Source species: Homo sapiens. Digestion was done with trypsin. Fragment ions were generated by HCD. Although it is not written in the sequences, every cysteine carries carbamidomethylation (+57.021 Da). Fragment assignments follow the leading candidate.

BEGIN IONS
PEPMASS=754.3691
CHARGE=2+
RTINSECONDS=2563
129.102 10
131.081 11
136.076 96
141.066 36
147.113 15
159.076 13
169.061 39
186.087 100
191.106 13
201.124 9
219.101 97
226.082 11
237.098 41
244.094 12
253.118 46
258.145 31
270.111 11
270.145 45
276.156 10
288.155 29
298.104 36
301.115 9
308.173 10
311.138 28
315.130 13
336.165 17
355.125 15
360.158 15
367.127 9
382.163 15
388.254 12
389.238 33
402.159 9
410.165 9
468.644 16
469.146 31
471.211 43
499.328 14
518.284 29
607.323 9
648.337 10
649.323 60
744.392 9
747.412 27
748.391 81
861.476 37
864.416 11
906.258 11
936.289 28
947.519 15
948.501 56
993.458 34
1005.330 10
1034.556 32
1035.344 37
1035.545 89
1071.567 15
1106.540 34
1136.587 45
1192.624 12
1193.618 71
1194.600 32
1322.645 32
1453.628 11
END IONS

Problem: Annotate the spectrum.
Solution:
| m/z | ion |
|---|---|
| 129.10 | y1-H2O+ |
| 131.08 | internal GT-CO |
| 141.07 | internal GT-H2O |
| 147.11 | y1+ |
| 159.08 | internal GT |
| 169.06 | b2-NH3+ |
| 186.09 | b2+ |
| 201.12 | internal SI |
| 226.08 | internal NE-H2O |
| 244.09 | internal NE |
| 258.15 | y2-H2O+ |
| 270.15 | internal SSI-H2O |
| 276.16 | y2+ |
| 288.16 | internal SSI |
| 298.10 | b3-NH3+ |
| 301.12 | internal NEG |
| 315.13 | b3+ |
| 355.13 | b4-NH3+ |
| 360.16 | internal VME |
| 389.24 | y3+ |
| 402.16 | internal NEGT |
| 518.28 | y4+ |
| 649.32 | y5+ |
| 748.39 | y6+ |
| 861.48 | y7+ |
| 948.50 | y8+ |
| 1035.55 | y9+ |
| 1136.59 | y10+ |
| 1193.62 | y11+ |
| 1322.65 | y12+ |

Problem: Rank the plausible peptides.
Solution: ANEGTSSIVMEIQ[+0.9840]K
Assignment confidence: near certain, 99%
Next best: none in contention

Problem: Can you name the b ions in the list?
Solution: b2 and b3.

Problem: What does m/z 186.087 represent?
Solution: The signal at m/z 186.087 is annotated b2+: the first 2 residues (AN), charge 1+.

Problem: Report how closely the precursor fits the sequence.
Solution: Error 0.0 ppm vs. calculated m/z 754.3691.

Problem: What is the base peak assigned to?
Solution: At m/z 186.087: b2+, corresponding to the first 2 residues (AN), charge 1+.